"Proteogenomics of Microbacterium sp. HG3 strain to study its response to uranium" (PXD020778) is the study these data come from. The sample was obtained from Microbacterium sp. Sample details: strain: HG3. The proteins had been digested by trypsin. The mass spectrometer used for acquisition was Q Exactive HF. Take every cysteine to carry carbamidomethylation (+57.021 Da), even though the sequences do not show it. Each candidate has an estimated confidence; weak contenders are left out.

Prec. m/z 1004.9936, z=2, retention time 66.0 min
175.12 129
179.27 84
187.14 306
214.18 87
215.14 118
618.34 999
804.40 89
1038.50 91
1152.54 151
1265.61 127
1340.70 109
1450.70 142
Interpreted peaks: 175.12 = y1+ +R | 618.34 = y5+ | 804.40 = y7+ +AD | 1038.50 = y9+ +SF | 1152.54 = y10+ +N | 1265.61 = y11+ +L | 1450.70 = y13+ +GQ | 215.14 = b2+ +TL | 187.14 = a2+
ID: TLESQGQLNSFADPAFQR [strong]
Modifications: none; Chemical formula: C87H133N25O30; Monoisotopic mass: 2007.9650 Da; Mass error: +3.8 ppm; Matched intensity: 88%; Bond coverage: 8 of 17; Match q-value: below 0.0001